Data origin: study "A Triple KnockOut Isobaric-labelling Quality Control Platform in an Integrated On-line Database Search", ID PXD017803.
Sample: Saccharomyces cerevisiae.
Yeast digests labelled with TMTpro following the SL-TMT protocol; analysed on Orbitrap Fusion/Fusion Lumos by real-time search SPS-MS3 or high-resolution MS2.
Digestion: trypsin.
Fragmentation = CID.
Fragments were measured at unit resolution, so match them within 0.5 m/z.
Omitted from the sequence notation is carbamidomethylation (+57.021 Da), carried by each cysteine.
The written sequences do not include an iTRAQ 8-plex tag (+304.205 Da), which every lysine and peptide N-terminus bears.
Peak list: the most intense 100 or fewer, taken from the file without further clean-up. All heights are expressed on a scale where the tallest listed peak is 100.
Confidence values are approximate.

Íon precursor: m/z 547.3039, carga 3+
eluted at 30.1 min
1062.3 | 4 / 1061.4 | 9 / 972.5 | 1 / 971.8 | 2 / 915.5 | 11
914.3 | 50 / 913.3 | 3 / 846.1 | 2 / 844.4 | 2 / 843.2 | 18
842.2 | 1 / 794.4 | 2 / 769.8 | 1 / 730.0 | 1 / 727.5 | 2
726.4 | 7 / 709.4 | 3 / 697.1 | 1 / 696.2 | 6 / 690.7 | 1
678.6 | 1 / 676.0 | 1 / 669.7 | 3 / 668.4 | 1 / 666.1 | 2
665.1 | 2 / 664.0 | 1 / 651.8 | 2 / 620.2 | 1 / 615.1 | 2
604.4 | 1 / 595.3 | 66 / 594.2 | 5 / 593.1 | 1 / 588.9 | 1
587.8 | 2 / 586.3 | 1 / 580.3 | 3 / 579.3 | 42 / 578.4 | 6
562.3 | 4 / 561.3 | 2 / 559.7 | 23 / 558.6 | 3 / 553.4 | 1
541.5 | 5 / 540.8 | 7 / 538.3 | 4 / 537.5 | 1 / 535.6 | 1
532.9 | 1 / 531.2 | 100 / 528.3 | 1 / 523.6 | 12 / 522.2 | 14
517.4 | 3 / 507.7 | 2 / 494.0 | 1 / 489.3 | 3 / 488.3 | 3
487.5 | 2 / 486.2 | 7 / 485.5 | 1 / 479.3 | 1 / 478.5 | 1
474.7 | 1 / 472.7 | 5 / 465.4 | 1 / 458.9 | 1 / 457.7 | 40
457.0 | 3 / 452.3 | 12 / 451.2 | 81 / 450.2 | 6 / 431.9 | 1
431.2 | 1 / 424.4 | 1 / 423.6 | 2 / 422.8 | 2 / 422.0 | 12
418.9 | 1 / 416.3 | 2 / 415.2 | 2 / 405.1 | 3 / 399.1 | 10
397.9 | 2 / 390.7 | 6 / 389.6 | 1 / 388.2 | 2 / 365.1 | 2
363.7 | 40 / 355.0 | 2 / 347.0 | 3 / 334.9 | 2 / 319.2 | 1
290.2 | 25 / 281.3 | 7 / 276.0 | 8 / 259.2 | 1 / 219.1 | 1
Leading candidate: DEFFAFQK
Confidence in the match: 0.99
Modified residues: only the fixed ones
Calculated mass: 1638.8867 Da
Explained intensity: 74%
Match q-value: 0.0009
Protein: Tryptophan synthase (TRP5, P00931)
Residues: 273-280
Species: Saccharomyces cerevisiae
Observed mass: 1638.890 Da
Fragment ions:
mz,ion
290.2,y2 2+
363.7,y3 2+
399.1,y4 2+
422.0,b4 2+
451.2,y1
452.3,y1 isotope
457.7,b5 2+
472.7,y5 2+
522.2,b6-H2O 2+
531.2,b6 2+ or b2-H2O
562.3,y2-NH3
579.3,y2
580.3,y2 isotope
595.3,b7 2+
696.2,b3
697.1,b3 isotope
709.4,y3-NH3
726.4,y3
727.5,y3 isotope
843.2,b4
844.4,b4 isotope
914.3,b5
915.5,b5 isotope
1061.4,b6
1062.3,b6 isotope